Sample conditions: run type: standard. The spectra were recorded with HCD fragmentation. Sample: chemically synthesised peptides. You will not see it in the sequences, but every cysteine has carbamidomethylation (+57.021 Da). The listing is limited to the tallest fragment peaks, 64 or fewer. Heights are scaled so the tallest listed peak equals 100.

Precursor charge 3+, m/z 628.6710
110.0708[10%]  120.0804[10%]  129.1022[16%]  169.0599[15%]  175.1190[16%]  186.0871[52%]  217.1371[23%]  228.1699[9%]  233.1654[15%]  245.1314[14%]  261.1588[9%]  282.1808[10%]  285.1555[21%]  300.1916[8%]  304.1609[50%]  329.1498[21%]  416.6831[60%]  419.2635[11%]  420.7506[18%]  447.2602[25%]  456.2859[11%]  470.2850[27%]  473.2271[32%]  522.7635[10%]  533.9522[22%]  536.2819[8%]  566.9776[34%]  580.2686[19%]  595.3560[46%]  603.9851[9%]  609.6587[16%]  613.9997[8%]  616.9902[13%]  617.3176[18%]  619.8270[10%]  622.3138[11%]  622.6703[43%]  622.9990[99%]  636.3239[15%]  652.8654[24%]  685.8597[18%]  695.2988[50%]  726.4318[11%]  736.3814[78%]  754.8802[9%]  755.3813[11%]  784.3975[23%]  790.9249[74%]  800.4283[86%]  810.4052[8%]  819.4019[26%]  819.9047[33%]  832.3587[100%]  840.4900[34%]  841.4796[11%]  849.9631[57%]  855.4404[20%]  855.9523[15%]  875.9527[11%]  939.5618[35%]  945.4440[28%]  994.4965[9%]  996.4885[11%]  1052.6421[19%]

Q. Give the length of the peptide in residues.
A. 16 residues long.

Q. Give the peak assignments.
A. 110.07 = imm. H, 120.08 = imm. F, 169.06 = b2-NH3, 175.12 = y1, 186.09 = b2, 228.17 = int VK, 285.16 = b3, 304.16 = y2, 416.68 = y6++, 420.75 = b8++, 470.29 = b9++, 473.23 = y7++, 522.76 = y8++, 533.95 = y13+++, 566.98 = y14+++, 580.27 = y4, 595.36 = b11++, 622.67 = precursor-H2O+++, 623.00 = precursor-NH3+++, 636.32 = y10++, 652.87 = b12++, 685.86 = y11++, 695.30 = y5, 736.38 = y12++, 790.92 = b14++, 800.43 = y13++, 832.36 = y6, 840.49 = b8, 849.96 = y14++, 855.44 = b15++, 939.56 = b9, 945.44 = y7, 1052.64 = b10

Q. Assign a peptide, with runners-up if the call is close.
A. GQVKTVLNVLHDFEER [0.99]